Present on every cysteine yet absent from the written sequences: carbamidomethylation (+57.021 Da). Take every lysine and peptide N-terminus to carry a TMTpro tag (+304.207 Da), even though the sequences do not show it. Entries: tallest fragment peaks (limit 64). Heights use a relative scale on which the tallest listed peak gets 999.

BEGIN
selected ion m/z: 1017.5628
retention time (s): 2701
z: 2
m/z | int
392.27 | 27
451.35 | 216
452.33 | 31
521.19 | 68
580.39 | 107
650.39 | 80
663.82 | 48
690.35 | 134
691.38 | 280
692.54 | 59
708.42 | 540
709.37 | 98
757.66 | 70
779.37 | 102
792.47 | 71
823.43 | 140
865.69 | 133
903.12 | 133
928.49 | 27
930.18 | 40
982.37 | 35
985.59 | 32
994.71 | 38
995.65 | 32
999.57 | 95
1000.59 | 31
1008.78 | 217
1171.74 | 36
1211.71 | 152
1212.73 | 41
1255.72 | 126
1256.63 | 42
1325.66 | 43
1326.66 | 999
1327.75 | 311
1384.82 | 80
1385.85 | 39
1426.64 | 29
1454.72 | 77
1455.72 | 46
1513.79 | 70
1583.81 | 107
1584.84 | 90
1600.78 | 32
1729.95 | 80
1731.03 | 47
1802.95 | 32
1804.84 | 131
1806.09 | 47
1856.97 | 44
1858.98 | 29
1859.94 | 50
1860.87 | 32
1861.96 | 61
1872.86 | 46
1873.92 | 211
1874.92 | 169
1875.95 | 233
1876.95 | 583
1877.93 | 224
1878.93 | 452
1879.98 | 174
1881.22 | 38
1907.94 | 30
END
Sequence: SEEEKDQEK (confident, 99%)
Calculated monoisotopic mass: 2033.1098 Da; Precursor error: +0.6 ppm; Intensity explained: 56%; Bond coverage: 8 of 8; Residues whose order the peaks leave open: none
Peak annotations:
392.27	b1
451.35	y1
452.33	y1+i
521.19	b2
580.39	y2
650.39	b3
663.82	b6(2+)
690.35	y3-H2O
691.38	y3-NH3
692.54	y3-NH3+i
708.42	y3
709.37	y3+i
757.66	y7(2+)
779.37	b4
792.47	b8(2+)
823.43	y4
1008.78	precursor-H2O(2+)
1211.71	b5
1212.73	b5+i
1255.72	y5
1256.63	y5+i
1326.66	b6
1327.75	b6+i
1384.82	y6
1385.85	y6+i
1454.72	b7
1455.72	b7+i
1513.79	y7
1583.81	b8
1584.84	b8+i

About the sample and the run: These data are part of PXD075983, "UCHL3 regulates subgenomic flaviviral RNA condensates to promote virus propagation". In terms of species, the sample is from Homo sapiens. Biotin-labelled proteins captured on streptavidin magnetic beads, eluted by boiling, digested, TMT labelled, peptides fractionated; LC-MS/MS on Q Exactive Orbitrap. The enzyme used for digestion was trypsin. Setup: Q Exactive HF, CID. Expect fragment mass errors of up to 0.5 m/z.